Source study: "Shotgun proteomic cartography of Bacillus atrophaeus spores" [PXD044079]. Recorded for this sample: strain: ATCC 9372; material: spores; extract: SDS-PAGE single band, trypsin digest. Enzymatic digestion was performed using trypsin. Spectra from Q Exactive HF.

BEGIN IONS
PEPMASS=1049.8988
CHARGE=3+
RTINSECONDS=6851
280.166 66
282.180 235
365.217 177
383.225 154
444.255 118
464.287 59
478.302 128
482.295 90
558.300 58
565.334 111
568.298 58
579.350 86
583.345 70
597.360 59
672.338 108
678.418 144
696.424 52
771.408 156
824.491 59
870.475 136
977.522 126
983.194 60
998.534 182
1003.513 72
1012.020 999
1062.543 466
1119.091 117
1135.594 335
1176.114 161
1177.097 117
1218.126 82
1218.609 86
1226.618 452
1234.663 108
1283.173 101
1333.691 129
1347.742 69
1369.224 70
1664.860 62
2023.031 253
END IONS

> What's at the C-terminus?
R, that is, arginine.

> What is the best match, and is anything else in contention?
- VTPLATITNLTPGGFSTELVHQVVNNPTAR [99%]

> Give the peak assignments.
280.17 b3-H2O
282.18 int PLA
383.23 int TPLA
444.26 y4
464.29 b5-H2O
482.30 b5
558.30 y5
565.33 b6-H2O
568.30 y10++
583.35 b6
597.36 int PLATIT
672.34 y6
678.42 b7-H2O
696.42 b7
771.41 y7
870.48 y8
983.19 y28+++
998.53 y9
1003.51 y19-NH3++
1012.02 y19++
1062.54 y20++
1119.09 y21++
1135.59 y10
1176.11 y22++
1218.13 y23-NH3++
1226.62 y23++
1234.66 y11
1283.17 y24++
1333.69 y25++
1347.74 y12
1369.22 y26++
1664.86 y15
2023.03 y19